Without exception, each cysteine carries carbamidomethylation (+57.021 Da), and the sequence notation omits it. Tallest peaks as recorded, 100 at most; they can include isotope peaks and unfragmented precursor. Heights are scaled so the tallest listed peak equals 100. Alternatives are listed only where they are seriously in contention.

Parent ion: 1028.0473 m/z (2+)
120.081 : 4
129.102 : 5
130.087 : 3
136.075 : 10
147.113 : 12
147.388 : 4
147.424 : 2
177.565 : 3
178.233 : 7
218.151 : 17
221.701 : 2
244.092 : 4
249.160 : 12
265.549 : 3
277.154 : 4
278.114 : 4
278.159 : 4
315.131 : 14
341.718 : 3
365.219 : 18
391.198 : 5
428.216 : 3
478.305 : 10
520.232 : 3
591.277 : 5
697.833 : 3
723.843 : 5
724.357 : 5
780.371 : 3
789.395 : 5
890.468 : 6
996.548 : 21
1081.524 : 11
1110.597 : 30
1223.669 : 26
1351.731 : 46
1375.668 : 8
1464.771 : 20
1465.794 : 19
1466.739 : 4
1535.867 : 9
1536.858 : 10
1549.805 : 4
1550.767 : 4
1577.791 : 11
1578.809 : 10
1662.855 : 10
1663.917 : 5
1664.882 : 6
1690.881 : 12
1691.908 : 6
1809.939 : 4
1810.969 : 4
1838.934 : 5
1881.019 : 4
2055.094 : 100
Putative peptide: unidentified

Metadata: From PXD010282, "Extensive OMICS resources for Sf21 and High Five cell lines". The study covers Spodoptera frugiperda and Trichoplusia ni. Proteins were subjected to digestion with trypsin. Fragment m/z values are singly charged equivalents where a charge could be assigned, and as recorded otherwise.